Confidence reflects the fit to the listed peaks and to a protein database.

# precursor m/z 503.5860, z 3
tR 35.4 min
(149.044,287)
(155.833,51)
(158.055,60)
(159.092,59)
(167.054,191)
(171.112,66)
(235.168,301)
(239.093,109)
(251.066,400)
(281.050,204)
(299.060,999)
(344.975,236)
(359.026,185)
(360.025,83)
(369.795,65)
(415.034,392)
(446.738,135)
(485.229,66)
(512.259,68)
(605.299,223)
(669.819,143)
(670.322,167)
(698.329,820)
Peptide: IGEWMGRYNINR (confidence 90%)
Modifications: none | Precursor mass error: +0.5 ppm | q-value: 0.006 | Observed mass: 1507.736 Da
Peak identities: 698.329 -> y11++, 605.299 -> y9++, 670.322 -> y10++ isotope, 669.819 -> y10++, 446.738 -> y7++, 512.259 -> y8++, 171.112 -> b2+, 159.092 -> Imm-W

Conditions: The sample was taken from Mycolicibacterium smegmatis. Experimental condition: material: cells; genotype: wild type (untagged); time: exponential phase (6 h); medium: Middlebrook 7H9 with 0.2% glycerol and 0.05% Tween 80; extract: anti-FLAG immunoprecipitation eluate. The peptides result from digestion with trypsin. Measured on Orbitrap Fusion Lumos (HCD).